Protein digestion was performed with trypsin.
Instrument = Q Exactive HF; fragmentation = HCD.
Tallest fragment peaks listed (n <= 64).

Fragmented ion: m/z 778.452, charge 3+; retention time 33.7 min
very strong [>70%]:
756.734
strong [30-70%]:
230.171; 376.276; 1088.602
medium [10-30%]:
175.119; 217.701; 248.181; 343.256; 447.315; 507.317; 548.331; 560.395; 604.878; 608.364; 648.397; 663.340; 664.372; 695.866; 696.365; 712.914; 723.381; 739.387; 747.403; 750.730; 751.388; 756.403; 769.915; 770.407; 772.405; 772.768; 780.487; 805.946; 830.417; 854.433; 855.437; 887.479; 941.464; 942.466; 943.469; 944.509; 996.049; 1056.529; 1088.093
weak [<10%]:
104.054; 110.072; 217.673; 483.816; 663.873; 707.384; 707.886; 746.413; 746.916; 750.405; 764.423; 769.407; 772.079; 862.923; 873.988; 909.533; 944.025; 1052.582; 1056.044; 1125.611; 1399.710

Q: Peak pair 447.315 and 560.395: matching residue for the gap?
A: The spacing of 113.080 matches leucine or isoleucine (L/I), whose residue mass is 113.084.

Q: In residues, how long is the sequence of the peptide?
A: Peptide length = 14 residues.

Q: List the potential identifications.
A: [+229.1629]-LHK[+229.1629]EELSEEGYLAK[+229.1629]
Confidence in the match: 99%
Not ruled out: -

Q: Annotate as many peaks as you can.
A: 376.28: y1 | 447.32: y2 | 560.40: y3 | 780.49: y5 | 909.53: y6 | 1125.61: y8 | 996.05: y13^2+ | 664.37: y13^3+ | 343.26: b1 | 483.82: b4^2+ | 548.33: b5^2+ | 604.88: b6^2+ | 648.40: b7^2+ | 712.91: b8^2+ | 805.95: b10^2+ | 887.48: b11^2+ | 944.03: b12^2+ | 772.77: precursor-NH3^3+ | 110.07: imm H | 230.17: intact tag